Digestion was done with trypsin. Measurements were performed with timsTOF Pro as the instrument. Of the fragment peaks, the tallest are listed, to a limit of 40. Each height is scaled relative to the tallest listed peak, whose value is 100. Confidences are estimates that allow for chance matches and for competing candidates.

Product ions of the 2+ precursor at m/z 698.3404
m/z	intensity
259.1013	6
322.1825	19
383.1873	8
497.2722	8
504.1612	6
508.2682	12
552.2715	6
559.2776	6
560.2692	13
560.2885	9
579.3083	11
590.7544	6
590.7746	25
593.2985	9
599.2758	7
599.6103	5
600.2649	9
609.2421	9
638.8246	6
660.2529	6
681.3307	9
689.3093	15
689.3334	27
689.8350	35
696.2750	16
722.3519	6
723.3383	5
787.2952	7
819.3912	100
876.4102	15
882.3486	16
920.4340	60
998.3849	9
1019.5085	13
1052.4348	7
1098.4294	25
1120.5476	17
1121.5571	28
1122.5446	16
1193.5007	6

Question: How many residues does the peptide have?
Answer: It contains 12 residues.

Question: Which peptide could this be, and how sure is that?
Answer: QFTVTPEGVDFR
P(correct): 0.99

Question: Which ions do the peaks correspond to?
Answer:
  322.1825 y2
  593.2985 y5
  722.3519 y6
  819.3912 y7
  920.4340 y8
  1019.5085 y9
  1120.5476 y10
  552.2715 y10-17(2+)
  259.1013 b2-17
  559.2776 b5-18
  560.2692 b5-17
  689.3334 precursor-18(2+)
  689.8350 precursor-17(2+)
  383.1873 internal-PEGV